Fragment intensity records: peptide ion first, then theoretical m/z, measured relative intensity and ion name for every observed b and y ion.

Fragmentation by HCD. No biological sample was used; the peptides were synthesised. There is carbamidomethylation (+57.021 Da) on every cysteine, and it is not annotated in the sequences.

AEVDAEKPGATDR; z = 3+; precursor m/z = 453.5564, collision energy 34
175.12 14 y1
201.09 30 b2
290.15 1 y2
300.16 1 b3
308.66 5 y6++
372.70 9 y7++
391.19 2 y3
415.18 3 b4
437.22 1 y8++
462.23 2 y4
472.74 6 y9++
519.25 8 y5
530.26 14 y10++
579.79 6 y11++
616.30 100 y6
644.31 1 y12++
744.40 10 y7
873.44 4 y8
944.48 3 y9
1059.51 2 y10

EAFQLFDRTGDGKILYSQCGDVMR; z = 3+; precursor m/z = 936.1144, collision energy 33
175.12 15 y1
306.16 4 y2
348.16 9 b3
405.23 15 y3
577.28 7 y5
737.31 14 y6
865.37 12 y7
952.40 54 y8
1115.46 88 y9
1228.54 100 y10
1341.63 54 y11

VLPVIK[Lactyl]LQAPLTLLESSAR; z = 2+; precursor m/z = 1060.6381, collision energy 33
175.12 13 y1
213.16 13 b2
310.21 52 b3
409.28 17 b4
420.22 20 y4
722.48 21 b6
1086.62 100 y10
1157.65 67 y11
1285.71 92 y12
1398.80 62 y13
1598.91 51 y14
1712.00 18 y15

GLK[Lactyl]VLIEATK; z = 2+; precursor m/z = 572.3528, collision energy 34
147.11 100 y1
171.11 22 b2
248.16 10 y2
319.20 11 y3
371.23 39 b3
448.24 14 y4
487.30 7 y8++
499.30 5 b9++
561.32 10 y5
674.41 36 y6
773.48 47 y7
973.59 8 y8

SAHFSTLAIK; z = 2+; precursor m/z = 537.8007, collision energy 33
147.11 67 y1
159.08 4 b2
260.20 30 y2
296.14 63 b3
331.23 16 y3
372.69 2 b7++
408.21 1 b8++
443.20 14 b4
444.32 5 y4
458.77 100 y8++
494.28 8 y9++
530.24 7 b5
545.37 7 y5
631.28 13 b6
632.40 42 y6
744.37 20 b7
779.47 77 y7
815.40 49 b8
916.53 10 y8
928.49 4 b9

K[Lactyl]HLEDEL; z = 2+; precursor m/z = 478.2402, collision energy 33
132.10 63 y1
290.66 3 b4++
338.18 100 b2
348.17 5 b5++
451.27 36 b3
580.31 25 b4
695.34 59 b5
824.38 42 b6

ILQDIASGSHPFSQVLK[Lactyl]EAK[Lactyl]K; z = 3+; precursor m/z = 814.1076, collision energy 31
147.11 32 y1
227.18 78 b2
347.23 35 y2
355.23 16 b3
418.27 28 y3
470.26 86 b4
544.32 2 y8++
547.31 30 y4
583.34 12 b5
654.38 5 b6
709.90 5 y11++
741.37 18 b14++
747.42 50 y5
778.43 10 y12++
790.91 9 b15++
798.44 7 b8
850.45 33 y14++
860.51 25 y6
885.47 5 b9
893.97 55 y15++
929.49 100 y16++
959.58 11 y7
986.03 38 y17++
1022.53 1 b10
1043.54 59 y18++
1047.55 4 b19++
1087.64 1 y8
1107.57 23 y19++
1174.67 13 y9
1418.79 83 y11
1642.88 5 y13
1693.89 3 b16
1699.90 4 y14

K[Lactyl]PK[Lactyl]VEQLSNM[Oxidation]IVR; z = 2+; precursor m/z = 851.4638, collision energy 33
175.12 58 y1
274.19 8 y2
298.18 56 b2
387.27 3 y3
498.29 100 b3
553.29 5 y9++
597.36 25 b4
648.35 7 y5
726.40 6 b5
735.38 18 y6
751.41 26 y12++
848.47 19 y7
854.46 10 b6
976.52 17 y8
1105.57 52 y9
1204.64 33 y10
1404.75 11 y11
1501.80 4 y12

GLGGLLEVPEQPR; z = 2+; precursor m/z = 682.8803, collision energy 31
171.11 10 b2
175.12 32 y1
228.13 30 b3
272.17 15 y2
285.16 26 b4
398.24 19 b5
400.23 16 y3
427.72 1 y7++
529.27 2 y4
626.33 100 y5
640.37 6 b7
654.37 1 y12++
725.39 49 y6
739.43 6 b8
854.44 59 y7
967.52 54 y8
1080.60 8 y9
1137.63 2 y10
1194.65 8 y11

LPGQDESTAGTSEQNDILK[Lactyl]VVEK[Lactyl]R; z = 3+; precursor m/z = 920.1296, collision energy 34
175.12 100 y1
211.14 28 b2
375.24 25 y2
504.28 48 y3
603.35 54 y4
702.41 45 y5
899.41 40 b9
902.53 40 y6
1015.61 72 y7
1057.48 11 b11
1128.70 13 y8
1243.73 15 y9

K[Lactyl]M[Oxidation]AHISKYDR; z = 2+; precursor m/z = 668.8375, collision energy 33
175.12 100 y1
290.15 4 y2
348.16 11 b2
419.20 6 b3
495.26 6 y8++
581.78 3 b9++
668.34 43 y5
669.34 88 b5
756.37 2 b6
989.52 5 y8
1162.56 11 b9